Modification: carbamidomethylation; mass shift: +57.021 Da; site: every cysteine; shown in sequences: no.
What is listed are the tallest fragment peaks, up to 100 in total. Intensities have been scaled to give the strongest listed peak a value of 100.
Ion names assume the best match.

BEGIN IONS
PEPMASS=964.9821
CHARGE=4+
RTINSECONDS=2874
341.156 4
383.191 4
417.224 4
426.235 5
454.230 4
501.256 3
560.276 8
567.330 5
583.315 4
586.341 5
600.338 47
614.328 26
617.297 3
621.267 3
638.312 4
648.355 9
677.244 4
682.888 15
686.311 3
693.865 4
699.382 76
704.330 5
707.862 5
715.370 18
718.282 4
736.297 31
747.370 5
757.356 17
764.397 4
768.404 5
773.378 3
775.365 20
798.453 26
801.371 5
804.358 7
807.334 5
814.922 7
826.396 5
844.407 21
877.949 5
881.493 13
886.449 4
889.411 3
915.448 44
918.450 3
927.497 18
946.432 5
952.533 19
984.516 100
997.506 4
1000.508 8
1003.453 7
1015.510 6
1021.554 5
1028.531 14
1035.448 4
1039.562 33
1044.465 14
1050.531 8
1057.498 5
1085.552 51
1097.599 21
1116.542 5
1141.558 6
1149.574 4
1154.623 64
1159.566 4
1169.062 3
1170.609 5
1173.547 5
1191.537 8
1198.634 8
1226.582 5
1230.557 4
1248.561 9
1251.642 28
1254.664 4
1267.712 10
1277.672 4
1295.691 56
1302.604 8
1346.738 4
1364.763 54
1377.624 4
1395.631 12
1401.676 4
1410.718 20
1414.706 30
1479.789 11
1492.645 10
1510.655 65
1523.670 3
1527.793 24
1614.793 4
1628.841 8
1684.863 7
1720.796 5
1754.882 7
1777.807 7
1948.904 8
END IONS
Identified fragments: 600.338 is y5; 715.370 is y6 +D; 844.407 is y7 +E; 915.448 is y8 +A; 1028.531 is y9 +L; 1085.552 is y10 +G; 1198.634 is y11 +L; 1295.691 is y12 +P; 648.355 is y12^2; 1410.718 is y13 +D; 1614.793 is y15 +GF; 886.449 is y34^4; 614.328 is b5; 768.404 is b7 +PG; 881.493 is b8 +L; 952.533 is b9 +A; 1039.562 is b10 +S; 1251.642 is b12 +PD; 1414.706 is b13 +Y; 707.862 is b13^2; 1527.793 is b14 +L; 764.397 is b14^2; 1628.841 is b15 +T; 814.922 is b15^2; 583.315 is y5-NH3; 826.396 is y7-H2O; 1277.672 is y12-H2O; 1021.554 is b10-H2O; 1754.882 is b17-H2O; 877.949 is b17-H2O^2; 1141.558 is b23-H2O^2; 586.341 is a5; 426.235 is int PGLAS; 454.230 is int PENL
Rank 1: KGEWLPGLASPDYLTGSLAGDNGFDPLGLAEDPENLK (99%)
Monoisotopic mass: 3855.8843 Da
Precursor mass error: +3.9 ppm
Intensity explained: 40%
Bond coverage: 20 of 36
Observed mass: 3855.899 Da

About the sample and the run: The biological material was derived from Arabidopsis thaliana. Sample details: strain: Col-0; time: 2.5 weeks growth; medium: soil, 16 hour photoperiod. Enzyme: trypsin. The instrument in this experiment was Q Exactive.